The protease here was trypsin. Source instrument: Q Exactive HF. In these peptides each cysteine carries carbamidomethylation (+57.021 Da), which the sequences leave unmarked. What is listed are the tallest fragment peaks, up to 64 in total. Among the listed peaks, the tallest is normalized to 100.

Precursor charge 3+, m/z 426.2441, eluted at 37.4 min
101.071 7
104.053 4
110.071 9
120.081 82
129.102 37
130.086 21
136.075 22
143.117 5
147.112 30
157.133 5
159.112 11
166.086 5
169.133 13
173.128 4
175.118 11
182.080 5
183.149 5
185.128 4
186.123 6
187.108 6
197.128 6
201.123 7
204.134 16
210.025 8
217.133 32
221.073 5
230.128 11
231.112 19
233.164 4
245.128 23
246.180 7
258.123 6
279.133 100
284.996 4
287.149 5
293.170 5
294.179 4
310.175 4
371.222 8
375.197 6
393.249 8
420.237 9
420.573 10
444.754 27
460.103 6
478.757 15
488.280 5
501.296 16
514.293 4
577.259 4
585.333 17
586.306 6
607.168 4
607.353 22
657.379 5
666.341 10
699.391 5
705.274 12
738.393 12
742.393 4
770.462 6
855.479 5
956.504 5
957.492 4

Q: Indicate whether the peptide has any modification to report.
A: Negative.

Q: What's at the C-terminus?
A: Lysine (K)

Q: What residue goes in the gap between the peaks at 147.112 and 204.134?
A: With a residue mass of 57.021, glycine (G) matches the gap of 57.022.

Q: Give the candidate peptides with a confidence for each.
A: QFLFRPANVGK
How sure: confident, 99%
Alternative assignments: nothing close

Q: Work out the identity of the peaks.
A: 101.071 [a(1)]; 120.081 [imm. F]; 129.102 [y(1)-H2O]; 130.086 [y(1)-NH3]; 147.112 [y(1)]; 186.123 [y(2)-H2O]; 187.108 [y(2)-NH3]; 204.134 [y(2)]; 258.123 [b(2)-H2O]; 293.170 [y(6)(2+)]; 371.222 [y(7)(2+)]; 420.237 [parent-H2O(3+)]; 420.573 [parent-H2O(3+)+i]; 444.754 [y(8)(2+)]; 478.757 [b(8)-H2O(2+)]; 488.280 [y(5)]; 501.296 [y(9)(2+)]; 585.333 [y(6)]; 956.504 [b(8)-H2O]; 957.492 [b(8)-NH3]

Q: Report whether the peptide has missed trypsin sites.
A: Zero.

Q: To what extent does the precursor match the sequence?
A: The mass error is +1.3 ppm, as the calculated m/z is 426.2435.

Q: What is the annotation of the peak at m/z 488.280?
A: That's y(5) at m/z 488.280, in other words the last 5 residues (ANVGK), charge 1+.

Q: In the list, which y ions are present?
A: y1, y2, y5, y6, y7, y8 and y9.